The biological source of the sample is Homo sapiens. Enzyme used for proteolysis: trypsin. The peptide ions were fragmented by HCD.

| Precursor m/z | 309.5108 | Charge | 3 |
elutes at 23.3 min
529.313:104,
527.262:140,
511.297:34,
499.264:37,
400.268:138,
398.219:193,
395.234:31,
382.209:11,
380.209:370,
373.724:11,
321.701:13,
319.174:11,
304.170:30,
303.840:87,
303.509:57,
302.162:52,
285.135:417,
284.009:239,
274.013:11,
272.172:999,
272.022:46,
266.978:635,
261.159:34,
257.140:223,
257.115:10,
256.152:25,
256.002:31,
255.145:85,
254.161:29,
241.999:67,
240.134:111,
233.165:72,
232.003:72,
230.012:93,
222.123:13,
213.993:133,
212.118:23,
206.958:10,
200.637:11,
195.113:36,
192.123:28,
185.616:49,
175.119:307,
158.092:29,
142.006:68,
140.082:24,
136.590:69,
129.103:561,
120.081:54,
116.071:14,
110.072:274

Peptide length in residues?
7 amino acid residues.

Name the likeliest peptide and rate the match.
#1 HFIEKPR (confidence 99%)

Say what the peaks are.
{"110.072": "immonium H", "120.081": "immonium F", "136.590": "y2++", "158.092": "y1-NH3", "175.119": "y1", "192.123": "y3-NH3++", "200.637": "y3++", "233.165": "FI-CO internal", "254.161": "y2-H2O", "255.145": "y2-NH3", "256.152": "y4-H2O++", "257.140": "a2", "261.159": "FI internal", "272.172": "y2", "285.135": "b2", "303.509": "p-H2O+++", "303.840": "p-NH3+++", "319.174": "b5-H2O++", "321.701": "y5++", "380.209": "b3-H2O", "395.234": "y6++", "398.219": "b3", "400.268": "y3", "499.264": "a4", "511.297": "y4-H2O", "527.262": "b4", "529.313": "y4"}

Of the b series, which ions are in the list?
b2, b3 and b4.

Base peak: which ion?
That's y2 at m/z 272.172, in other words the last 2 residues (PR), charge 1+.